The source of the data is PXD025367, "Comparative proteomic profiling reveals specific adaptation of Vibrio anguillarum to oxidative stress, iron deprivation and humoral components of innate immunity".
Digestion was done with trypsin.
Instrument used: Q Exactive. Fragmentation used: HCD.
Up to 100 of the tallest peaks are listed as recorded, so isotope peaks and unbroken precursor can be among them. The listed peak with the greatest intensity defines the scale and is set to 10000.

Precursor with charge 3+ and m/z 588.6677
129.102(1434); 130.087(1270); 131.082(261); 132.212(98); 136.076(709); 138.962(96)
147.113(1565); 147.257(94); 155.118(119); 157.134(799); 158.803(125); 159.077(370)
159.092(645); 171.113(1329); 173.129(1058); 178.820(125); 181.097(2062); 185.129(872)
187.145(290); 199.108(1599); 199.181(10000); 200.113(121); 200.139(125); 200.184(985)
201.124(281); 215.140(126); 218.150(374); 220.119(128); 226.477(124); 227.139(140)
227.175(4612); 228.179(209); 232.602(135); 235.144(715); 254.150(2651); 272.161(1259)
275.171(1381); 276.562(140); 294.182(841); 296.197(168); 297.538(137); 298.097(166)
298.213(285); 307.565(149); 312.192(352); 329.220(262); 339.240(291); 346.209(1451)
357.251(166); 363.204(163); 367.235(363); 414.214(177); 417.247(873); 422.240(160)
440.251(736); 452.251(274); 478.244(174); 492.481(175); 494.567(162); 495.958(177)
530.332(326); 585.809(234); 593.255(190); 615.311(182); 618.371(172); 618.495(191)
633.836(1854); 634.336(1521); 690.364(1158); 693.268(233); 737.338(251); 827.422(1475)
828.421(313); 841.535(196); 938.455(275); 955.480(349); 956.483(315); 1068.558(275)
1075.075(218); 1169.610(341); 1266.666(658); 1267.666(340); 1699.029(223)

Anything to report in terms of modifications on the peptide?
Modified: yes (carbamidomethylation on C11).

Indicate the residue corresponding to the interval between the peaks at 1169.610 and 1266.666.
A gap of 97.056 fits proline (P), residue mass 97.053.

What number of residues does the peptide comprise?
It contains 17 residues.

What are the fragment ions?
y1-H2O: 129.102
y1-NH3: 130.087
internal AS-CO: 131.082
y1: 147.113
internal LA-CO: 157.134
internal AS: 159.077
internal PT-CO: 171.113
internal PT-H2O: 181.097
internal LA: 185.129
internal TI-CO: 187.145
internal PT: 199.108
a2: 199.181
internal PT M+1: 200.113
y2-H2O: 200.139
a2 M+1: 200.184
y2-NH3: 201.124
internal TI: 215.140
y2: 218.150
b2: 227.175
b2 M+1: 228.179
internal LAS-H2O: 254.150
internal LAS: 272.161
y3: 275.171
internal LPT-H2O: 294.182
internal HC[+57.0215]: 298.097
b3: 298.213
internal LPT: 312.192
y4: 346.209
b4-H2O: 367.235
y8^2+: 414.214
y5: 417.247
internal PTIQ: 440.251
y9^2+: 478.244
y6: 530.332
y12^2+: 633.836
y12^2+ M+1: 634.336
y7: 690.364
internal PTIQHC[+57.0215]: 737.338
y8: 827.422
y8 M+1: 828.421
y9-NH3: 938.455
y9: 955.480
y9 M+1: 956.483
y10: 1068.558
y11: 1169.610
y12: 1266.666
y12 M+1: 1267.666

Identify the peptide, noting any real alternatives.
ILASLPTIQHC[+57.0215]LAAGAK
ID confidence: 0.99

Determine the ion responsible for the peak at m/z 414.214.
At m/z 414.214 the ion is y8^2+, which denotes the last 8 residues (HCLAAGAK), charge 2+.

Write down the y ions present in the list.
y1, y2, y3, y4, y5, y6, y7, y8, y9, y10, y11 and y12.

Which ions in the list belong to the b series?
b2 and b3.

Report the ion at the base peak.
m/z 199.181 is due to a2, that is, the first 2 residues (IL), charge 1+, minus CO.